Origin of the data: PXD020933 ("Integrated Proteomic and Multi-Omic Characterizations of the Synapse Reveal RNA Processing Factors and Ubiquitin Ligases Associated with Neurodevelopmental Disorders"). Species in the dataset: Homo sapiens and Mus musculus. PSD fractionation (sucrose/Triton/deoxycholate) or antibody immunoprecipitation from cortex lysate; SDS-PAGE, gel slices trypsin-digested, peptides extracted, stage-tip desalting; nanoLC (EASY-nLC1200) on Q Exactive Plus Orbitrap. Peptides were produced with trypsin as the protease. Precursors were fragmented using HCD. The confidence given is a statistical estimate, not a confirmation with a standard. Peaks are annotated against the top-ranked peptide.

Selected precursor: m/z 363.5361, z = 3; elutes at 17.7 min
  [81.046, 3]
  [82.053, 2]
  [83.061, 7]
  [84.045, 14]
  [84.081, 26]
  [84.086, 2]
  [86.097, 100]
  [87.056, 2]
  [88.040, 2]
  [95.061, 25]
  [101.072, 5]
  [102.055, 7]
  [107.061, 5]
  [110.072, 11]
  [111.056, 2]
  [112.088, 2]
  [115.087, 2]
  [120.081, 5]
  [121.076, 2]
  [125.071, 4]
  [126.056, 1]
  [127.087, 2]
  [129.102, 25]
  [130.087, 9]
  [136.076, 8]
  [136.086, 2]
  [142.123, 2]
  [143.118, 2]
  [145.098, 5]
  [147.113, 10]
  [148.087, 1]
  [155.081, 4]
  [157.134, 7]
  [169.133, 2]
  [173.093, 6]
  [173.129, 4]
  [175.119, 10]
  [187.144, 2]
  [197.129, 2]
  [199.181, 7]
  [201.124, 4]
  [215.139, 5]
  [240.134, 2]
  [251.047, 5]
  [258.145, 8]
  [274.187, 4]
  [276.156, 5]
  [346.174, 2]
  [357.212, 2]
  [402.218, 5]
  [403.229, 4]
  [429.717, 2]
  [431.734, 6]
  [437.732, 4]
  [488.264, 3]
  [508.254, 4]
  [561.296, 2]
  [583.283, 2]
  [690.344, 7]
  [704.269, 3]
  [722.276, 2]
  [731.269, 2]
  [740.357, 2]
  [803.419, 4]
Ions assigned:
y1 147.113
y2 276.156
y4 561.296
y5 690.344
y6 803.419
y6^2+ 402.218
y7^2+ 437.732
y8^2+ 488.264
b2 215.139
y1-H2O 129.102
y1-NH3 130.087
y2-H2O 258.145
b2-H2O 197.129
a2 187.144
imm E-H2O 84.045
imm K-NH3 84.081
imm L/I 86.097
imm E 102.055
imm R-NH3 112.088
ID: LTALEEREK
Probability correct: 0.99
Modified residues: none; Chemical formula: C46H81N13O17; Calculated mass: 1087.5873 Da; Error: -0.8 ppm; Share of listed intensity explained: 56%; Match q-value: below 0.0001; From protein: Spectrin beta chain, non-erythrocytic 2 (SPTBN2, O15020); Position in protein: 2075-2083; Order taken from the database: E6-R7